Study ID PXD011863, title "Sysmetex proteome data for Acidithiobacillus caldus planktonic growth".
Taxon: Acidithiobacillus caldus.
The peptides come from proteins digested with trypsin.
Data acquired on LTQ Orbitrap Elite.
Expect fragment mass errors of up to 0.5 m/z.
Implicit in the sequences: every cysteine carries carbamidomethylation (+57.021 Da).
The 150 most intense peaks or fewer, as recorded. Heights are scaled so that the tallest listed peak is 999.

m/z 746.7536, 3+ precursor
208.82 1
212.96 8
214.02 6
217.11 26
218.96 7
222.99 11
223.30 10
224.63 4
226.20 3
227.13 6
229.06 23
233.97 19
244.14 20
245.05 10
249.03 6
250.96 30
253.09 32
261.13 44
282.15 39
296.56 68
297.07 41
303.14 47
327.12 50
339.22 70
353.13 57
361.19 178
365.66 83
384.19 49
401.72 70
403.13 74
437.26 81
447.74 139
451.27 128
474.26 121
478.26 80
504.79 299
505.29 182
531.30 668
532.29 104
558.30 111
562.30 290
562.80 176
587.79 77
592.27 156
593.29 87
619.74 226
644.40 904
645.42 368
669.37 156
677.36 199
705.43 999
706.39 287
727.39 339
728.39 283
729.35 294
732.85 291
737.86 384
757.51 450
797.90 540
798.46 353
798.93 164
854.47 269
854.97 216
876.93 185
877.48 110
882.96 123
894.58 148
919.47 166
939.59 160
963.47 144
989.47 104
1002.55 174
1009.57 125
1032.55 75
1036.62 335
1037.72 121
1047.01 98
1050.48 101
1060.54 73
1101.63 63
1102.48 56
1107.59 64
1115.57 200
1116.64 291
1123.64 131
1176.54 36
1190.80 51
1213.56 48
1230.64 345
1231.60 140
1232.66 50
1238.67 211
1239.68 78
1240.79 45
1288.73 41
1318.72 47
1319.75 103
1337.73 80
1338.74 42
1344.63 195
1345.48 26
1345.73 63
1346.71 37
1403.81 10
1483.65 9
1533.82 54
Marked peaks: y3 361.19 | y4 474.26 | y5 531.30 | y6 644.40 | y7 757.51 | y8 894.58 | y8 2+ 447.74 | y10 2+ 504.79 | y11 1123.64 | y11 2+ 562.30 | y12 1238.67 | y12 2+ 619.74 | y13 1337.73 | y13 2+ 669.37 | y15 1533.82 | b3 384.19 | b4 2+ 261.13 | b5 592.27 | b5 2+ 296.56 | b6 705.43 | b6 2+ 353.13 | b7 2+ 401.72 | b8 2+ 451.27 | b10 1115.57 | b10 2+ 558.30 | b11 1230.64 | b13 1344.63 | b15 2+ 797.90 | b16 2+ 854.47 | b17 2+ 882.96 | b18 2+ 939.59 | b19 2+ 989.47 | y8-NH3 877.48 | b2-H2O 253.09 | a6 677.36 | b14-NH3 2+ or b14-H2O 2+ 732.85 | y5 13C 532.29 | y6 13C 645.42 | b6 13C 706.39 | b11 13C 1231.60 | y12 13C 1239.68 | y13 13C 1338.74 | b13 13C 1345.48
Sequence: RNLHALPVVDDGGHLLGIVSR - very strong
Formula: C98H164N32O28; Theoretical neutral mass: 2237.2393 Da; Mass error: -0.1 ppm; Intensity explained: 61%; Measured neutral mass: 2237.239 Da; Residues the ladder does not order: R1-L3, S20-R21